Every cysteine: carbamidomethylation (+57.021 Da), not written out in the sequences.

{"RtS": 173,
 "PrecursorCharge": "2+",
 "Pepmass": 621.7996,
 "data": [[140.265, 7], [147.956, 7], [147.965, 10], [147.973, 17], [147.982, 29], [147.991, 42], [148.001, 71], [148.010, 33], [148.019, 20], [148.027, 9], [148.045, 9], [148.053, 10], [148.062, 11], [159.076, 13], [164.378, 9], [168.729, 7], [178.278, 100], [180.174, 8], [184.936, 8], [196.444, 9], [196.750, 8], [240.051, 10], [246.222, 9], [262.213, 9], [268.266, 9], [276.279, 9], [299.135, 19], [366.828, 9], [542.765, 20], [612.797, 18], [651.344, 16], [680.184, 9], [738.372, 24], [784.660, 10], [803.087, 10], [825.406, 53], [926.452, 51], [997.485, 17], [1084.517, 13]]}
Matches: {"SASATSSSSSSRK": "very high"}
PTMs: none
Mass error: -0.1 ppm
Share of listed intensity explained: 32%
Cleavages seen: 6 of 12
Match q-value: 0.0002
Neutral mass: 1241.585 Da
Fragment ions: 159.076 is b2, 299.135 is b4-H2O, 542.765 is y11++, 612.797 is p-H2O++, 651.344 is y6, 738.372 is y7, 825.406 is y8, 926.452 is y9, 997.485 is y10, 1084.517 is y11

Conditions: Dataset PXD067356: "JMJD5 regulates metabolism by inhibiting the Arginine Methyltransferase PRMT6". The study's record names Homo sapiens and Mus musculus. Sample details: genotype: JMJD5 catalytically dead mutant. The protease used was trypsin. Fragmentation was carried out by HCD, with Orbitrap Fusion Lumos as the instrument.